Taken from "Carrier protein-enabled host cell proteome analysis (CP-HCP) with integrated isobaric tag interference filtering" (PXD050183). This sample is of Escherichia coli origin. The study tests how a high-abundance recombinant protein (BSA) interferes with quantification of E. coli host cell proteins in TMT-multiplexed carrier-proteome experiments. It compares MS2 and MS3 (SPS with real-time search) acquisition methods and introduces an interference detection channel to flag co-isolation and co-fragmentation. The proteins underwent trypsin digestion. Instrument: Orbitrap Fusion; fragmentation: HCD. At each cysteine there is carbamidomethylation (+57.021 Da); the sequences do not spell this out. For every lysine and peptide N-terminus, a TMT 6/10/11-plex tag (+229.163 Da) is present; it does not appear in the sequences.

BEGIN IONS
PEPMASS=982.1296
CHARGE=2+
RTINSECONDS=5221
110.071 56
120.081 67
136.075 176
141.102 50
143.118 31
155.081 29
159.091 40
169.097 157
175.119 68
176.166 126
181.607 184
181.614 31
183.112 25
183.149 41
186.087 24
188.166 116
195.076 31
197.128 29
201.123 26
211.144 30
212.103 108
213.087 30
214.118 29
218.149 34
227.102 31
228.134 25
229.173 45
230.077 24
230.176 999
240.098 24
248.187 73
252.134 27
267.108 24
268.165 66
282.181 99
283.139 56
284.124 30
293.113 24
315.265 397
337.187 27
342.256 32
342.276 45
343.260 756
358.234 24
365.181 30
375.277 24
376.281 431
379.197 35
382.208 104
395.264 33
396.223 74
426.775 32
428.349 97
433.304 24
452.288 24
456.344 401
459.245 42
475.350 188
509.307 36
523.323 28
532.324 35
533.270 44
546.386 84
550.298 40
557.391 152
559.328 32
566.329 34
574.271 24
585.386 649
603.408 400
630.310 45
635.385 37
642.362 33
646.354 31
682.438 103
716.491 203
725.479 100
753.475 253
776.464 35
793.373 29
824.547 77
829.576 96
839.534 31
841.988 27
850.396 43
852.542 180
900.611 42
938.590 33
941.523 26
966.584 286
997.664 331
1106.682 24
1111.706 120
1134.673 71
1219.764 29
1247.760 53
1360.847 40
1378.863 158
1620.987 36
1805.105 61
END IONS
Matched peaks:
376.28,y1
475.35,y2
546.39,y3
603.41,y4
716.49,y5
829.58,y6
900.61,y7
997.66,y8
1111.71,y9
1378.86,y12
1620.99,y14
343.26,b1
456.34,b2
585.39,b3
682.44,b4
753.48,b5
852.54,b6
966.58,b7
1134.67,b9
1247.76,b10
1360.85,b11
315.27,a1
428.35,a2
557.39,a3
725.48,a5
824.55,a6
938.59,a7
1106.68,a9
1219.76,a10
141.10,int PA-CO
169.10,int PA
212.10,int NP
214.12,int VN
227.10,int EP
228.13,int GAV
268.17,int PAV
282.18,int PAL
283.14,int NPA
382.21,int PAVN
396.22,int NPAL
452.29,int PALIG
523.32,int PALIGA
550.30,int PAVNPA
Putative peptide: IIEPAVNPALIGAVK (confident, 99%)
Monoisotopic mass: 1962.2283 Da
Precursor error: +8.3 ppm
Matched intensity: 66%
Backbone bonds with an ion: 14 of 14
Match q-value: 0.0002
Precursor neutral mass: 1962.245 Da
Order taken from the database: none